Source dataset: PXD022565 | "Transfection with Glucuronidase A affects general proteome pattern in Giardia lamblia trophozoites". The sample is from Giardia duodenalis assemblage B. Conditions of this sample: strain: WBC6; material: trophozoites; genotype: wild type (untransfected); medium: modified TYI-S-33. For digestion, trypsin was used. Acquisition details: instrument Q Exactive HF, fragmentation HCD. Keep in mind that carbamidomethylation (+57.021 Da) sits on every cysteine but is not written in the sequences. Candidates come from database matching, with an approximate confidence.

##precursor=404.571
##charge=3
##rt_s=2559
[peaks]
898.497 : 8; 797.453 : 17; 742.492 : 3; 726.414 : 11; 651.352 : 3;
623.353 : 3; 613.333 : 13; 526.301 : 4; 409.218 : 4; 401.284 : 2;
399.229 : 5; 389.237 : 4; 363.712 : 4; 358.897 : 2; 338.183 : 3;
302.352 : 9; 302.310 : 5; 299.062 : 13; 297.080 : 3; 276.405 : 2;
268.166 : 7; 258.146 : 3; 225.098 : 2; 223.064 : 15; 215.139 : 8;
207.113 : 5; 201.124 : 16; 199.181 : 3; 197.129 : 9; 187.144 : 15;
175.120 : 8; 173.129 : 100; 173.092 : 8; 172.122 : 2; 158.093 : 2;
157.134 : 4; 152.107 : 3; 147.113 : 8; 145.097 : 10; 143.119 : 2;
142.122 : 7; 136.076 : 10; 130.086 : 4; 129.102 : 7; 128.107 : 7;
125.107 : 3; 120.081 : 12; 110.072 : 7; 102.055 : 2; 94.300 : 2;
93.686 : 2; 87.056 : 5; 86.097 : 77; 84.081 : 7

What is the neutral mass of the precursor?
1210.691 Da, the result of (m/z minus 1.00728) times 3.

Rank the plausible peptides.
SILTALSHLEK [0.99]

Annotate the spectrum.
147.11 [y1 +K], 389.24 [y3 +LE], 526.30 [y4 +H], 613.33 [y5 +S], 726.41 [y6 +L], 363.71 [y6++], 797.45 [y7 +A], 399.23 [y7++], 898.50 [y8 +T], 201.12 [b2 +SI], 129.10 [y1-H2O], 130.09 [y1-NH3], 258.15 [y2-H2O], 173.13 [a2], 145.10 [internal TA-CO], 173.09 [internal TA], 187.14 [internal LT-CO], 197.13 [internal LT-H2O], 215.14 [internal LT], 225.10 [internal SH], 338.18 [internal LSH], 409.22 [internal ALSH], 84.08 [imm K-NH3], 86.10 [imm L/I], 102.06 [imm E], 110.07 [imm H]

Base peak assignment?
Assignment for m/z 173.129: a2, i.e. the first 2 residues (SI), charge 1+, minus CO.

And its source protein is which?
non-specific serine/threonine protein kinase (QR46_0180, A0A132P1K1), residues 136 to 146.

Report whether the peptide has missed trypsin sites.
Count: 0.